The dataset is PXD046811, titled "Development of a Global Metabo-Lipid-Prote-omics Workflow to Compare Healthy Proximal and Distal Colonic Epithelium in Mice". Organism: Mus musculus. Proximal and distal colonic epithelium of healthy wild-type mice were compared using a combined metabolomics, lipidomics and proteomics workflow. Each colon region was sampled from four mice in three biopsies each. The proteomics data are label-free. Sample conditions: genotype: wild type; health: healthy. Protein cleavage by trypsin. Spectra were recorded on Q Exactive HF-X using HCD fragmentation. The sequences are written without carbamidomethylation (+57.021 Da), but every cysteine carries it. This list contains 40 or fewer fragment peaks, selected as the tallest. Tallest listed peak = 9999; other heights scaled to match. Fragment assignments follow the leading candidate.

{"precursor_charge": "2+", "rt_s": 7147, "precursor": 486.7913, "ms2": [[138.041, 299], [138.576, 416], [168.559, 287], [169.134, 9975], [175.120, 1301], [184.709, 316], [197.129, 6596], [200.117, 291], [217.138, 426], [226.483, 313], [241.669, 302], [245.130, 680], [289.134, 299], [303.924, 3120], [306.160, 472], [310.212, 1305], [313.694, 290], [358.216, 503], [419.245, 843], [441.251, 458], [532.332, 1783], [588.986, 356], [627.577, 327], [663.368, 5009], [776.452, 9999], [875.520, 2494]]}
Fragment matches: {"y_1 +R": 175.12, "y_2 +M": 306.16, "y_3 +I": 419.25, "y_4 +I": 532.33, "y_5 +M": 663.37, "y_6 +I": 776.45, "y_7 +V": 875.52, "b_2 +PV": 197.13, "b_3 +I": 310.21, "b_4 +M": 441.25, "y_2-17": 289.13, "a_2": 169.13, "internal-IM-28": 217.14, "internal-IM": 245.13, "internal-IMI": 358.22}
Best match: PVIMIIMR
Match probability: 99%
Lower-ranked matches: none in contention
Mods: none
Molecular formula: C44H81N11O9S2
Mass error: +2.1 ppm
Intensity explained: 87%
Species: Mus musculus